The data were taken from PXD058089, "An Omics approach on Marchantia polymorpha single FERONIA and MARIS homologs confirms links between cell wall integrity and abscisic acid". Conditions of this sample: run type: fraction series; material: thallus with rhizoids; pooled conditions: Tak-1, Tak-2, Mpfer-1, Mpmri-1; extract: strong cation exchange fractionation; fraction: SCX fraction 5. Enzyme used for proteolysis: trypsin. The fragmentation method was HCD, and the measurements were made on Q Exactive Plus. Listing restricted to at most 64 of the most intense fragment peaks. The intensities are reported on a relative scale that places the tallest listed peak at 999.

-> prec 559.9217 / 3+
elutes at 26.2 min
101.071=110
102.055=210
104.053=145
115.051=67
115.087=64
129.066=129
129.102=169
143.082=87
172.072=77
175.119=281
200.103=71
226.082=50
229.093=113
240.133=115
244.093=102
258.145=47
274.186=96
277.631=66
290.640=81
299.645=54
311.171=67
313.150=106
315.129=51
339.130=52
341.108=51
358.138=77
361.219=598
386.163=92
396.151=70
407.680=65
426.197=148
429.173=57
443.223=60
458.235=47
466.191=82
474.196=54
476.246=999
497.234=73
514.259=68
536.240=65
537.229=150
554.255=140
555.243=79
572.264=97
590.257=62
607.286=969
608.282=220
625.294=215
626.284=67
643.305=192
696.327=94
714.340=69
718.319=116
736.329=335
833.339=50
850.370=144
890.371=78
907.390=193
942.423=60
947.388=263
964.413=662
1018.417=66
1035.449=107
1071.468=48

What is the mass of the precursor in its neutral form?
1676.743 Da, found by subtracting 1.00728 from the m/z and multiplying the difference by 3.

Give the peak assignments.
175.119 (y1 +R), 274.186 (y2 +V), 361.219 (y3 +S), 476.246 (y4 +D), 607.286 (y5 +M), 736.329 (y6 +E), 850.370 (y7 +N), 907.390 (y8 +G), 964.413 (y9 +G), 1035.449 (y10 +A), 258.145 (b2 +EK), 572.264 (b5 +DAQ), 643.305 (b6 +A), 714.340 (b7 +A), 942.423 (b10 +GGN), 1071.468 (b11 +E), 536.240 (b11 2+), 458.235 (y4-H2O), 590.257 (y5-NH3), 718.319 (y6-H2O), 833.339 (y7-NH3), 890.371 (y8-NH3), 947.388 (y9-NH3), 474.196 (y9-NH3 2+), 1018.417 (y10-NH3), 240.133 (b2-H2O), 426.197 (b4-H2O), 555.243 (b5-NH3), 277.631 (b5-H2O 2+), 625.294 (b6-H2O), 313.150 (b6-H2O 2+), 696.327 (b7-H2O), 102.055 (a1), 115.051 (internal GG), 115.087 (internal AA-CO), 129.066 (internal AG), 143.082 (internal AA), 172.072 (internal GN), 200.103 (internal AQ), 226.082 (internal NE-H2O), 229.093 (internal GGN), 244.093 (internal NE), 315.129 (internal DAQ), 358.138 (internal GGNE), 443.223 (internal KDAQ), 101.071 (Imm-Q), 104.053 (Imm-M)

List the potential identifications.
1. EKDAQAAGGNEMDSVR, 99%

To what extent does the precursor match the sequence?
Expected m/z 559.9214; deviation +0.5 ppm.

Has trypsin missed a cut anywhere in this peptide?
1, on the C-terminal side of K2.

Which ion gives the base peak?
The m/z 476.246 peak is y4, meaning the last 4 residues (DSVR), charge 1+.